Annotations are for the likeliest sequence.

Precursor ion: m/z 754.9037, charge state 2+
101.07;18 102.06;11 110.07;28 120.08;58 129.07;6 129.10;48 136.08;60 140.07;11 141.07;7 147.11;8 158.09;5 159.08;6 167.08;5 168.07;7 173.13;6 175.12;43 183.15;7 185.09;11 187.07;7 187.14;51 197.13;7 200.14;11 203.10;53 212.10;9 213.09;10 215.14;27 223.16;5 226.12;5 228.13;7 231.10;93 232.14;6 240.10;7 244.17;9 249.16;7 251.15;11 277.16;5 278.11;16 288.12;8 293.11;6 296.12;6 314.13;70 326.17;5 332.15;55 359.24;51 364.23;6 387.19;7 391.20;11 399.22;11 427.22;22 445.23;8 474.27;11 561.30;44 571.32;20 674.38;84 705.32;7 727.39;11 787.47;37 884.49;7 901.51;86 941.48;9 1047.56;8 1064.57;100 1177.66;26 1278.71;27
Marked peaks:
ion	m/z
y1	175.12
y3	359.24
y4	474.27
y5	561.30
y6	674.38
y7	787.47
y8	901.51
y9	1064.57
y10	1177.66
y11	1278.71
b2	231.10
b3	332.15
b4	445.23
y1-NH3	158.09
y8-NH3	884.49
y9-NH3	1047.56
b2-H2O	213.09
b3-H2O	314.13
b4-H2O	427.22
a2	203.10
int DA-CO	159.08
int DA	187.07
int TL-CO	187.14
int TL-H2O	197.13
int NI-CO	200.14
int TL	215.14
int NI	228.13
int LY-CO	249.16
int LY	277.16
int YN	278.11
int LSDA	387.19
int LYN	391.20
imm. E	102.06
imm. Y	136.08
Proposed peptide: TETLYNILSDAIR, almost certain
Elemental formula: C66H109N17O23 | Matched intensity: 75%

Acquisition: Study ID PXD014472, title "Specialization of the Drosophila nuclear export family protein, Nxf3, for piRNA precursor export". Biological source: Drosophila melanogaster. Conditions of this sample: strain: w1118; material: ovary; genotype: wild type (control); time: 3-5 days old; treatment: Nxf3 immunoprecipitation; extract: anti-Nxf3 immunoprecipitate, on-bead trypsin digest. Protease for the digest: trypsin. How were the spectra acquired? On Q Exactive HF, using HCD.